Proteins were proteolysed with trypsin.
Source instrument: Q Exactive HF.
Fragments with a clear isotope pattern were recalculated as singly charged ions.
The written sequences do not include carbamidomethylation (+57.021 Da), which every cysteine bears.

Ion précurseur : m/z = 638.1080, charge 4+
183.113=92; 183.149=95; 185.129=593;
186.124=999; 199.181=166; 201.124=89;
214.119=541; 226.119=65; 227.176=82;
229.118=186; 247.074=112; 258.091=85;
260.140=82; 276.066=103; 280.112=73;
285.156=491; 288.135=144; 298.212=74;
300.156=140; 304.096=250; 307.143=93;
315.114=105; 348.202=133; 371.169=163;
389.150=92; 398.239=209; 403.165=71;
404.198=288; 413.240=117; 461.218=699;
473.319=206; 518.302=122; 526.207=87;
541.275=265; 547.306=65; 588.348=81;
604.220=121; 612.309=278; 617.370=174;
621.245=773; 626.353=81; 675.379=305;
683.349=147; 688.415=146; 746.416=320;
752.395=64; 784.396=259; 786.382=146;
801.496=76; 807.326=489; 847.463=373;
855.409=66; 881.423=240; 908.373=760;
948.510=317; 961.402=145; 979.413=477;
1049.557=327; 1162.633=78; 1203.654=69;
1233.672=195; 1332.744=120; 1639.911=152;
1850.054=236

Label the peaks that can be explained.
473.319 -> y4; 588.348 -> y5 +D; 675.379 -> y6 +S; 746.416 -> y7 +A; 847.463 -> y8 +T; 948.510 -> y9 +T; 1049.557 -> y10 +T; 1162.633 -> y11 +L; 1233.672 -> y12 +A; 1332.744 -> y13 +V; 1639.911 -> y16 +HGI; 547.306 -> y16+++; 1850.054 -> y18 +PI; 185.129 -> b2 +LA; 298.212 -> b3 +L; 413.240 -> b4 +D; 288.135 -> internal MGV; 300.156 -> internal ALD; 304.096 -> internal DMG; 348.202 -> internal PIH; 403.165 -> internal DMGV

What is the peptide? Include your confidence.
- LALDMGVPIHGIVALTTTASDKIGR, probability 99%

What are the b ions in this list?
b2, b3 and b4.

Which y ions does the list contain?
y4, y5, y6, y7, y8, y9, y10, y11, y12, y13, y16 and y18.